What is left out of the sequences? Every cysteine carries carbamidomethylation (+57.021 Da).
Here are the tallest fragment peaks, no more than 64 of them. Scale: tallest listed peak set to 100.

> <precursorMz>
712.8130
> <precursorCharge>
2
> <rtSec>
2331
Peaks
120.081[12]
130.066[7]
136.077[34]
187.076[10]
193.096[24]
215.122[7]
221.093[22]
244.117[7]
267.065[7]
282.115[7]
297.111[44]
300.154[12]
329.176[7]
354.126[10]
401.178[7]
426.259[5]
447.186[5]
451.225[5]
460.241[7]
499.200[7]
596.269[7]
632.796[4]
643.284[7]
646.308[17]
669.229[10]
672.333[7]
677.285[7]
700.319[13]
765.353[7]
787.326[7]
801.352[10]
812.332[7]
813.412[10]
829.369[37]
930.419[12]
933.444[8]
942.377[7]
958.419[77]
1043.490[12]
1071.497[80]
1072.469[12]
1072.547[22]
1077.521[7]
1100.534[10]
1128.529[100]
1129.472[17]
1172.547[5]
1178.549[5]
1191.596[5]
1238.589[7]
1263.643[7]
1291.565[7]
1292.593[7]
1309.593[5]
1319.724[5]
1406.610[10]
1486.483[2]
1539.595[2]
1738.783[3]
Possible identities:
* DAEDRLEELGYD | 99%
Mods: none; Molecular formula: C59H89N15O26; Monoisotopic mass: 1423.6103 Da; Error: +0.8 ppm; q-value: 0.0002; Termini: one end was not made by the enzyme
Fragment assignments: 1128.529 -> b10; 1071.497 -> b9; 958.419 -> b8; 297.111 -> y2; 829.369 -> b7; 136.077 -> Imm-Y; 193.096 -> internal GY-CO; 221.093 -> internal GY; 700.319 -> b6; 300.154 -> internal ELG; 930.419 -> a8; 354.126 -> y3; 401.178 -> internal EDR; 672.333 -> a6; 812.332 -> b7-NH3; 1291.565 -> b11; 1309.593 -> y11

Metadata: The digest was prepared with trypsin. Run on TripleTOF 5600.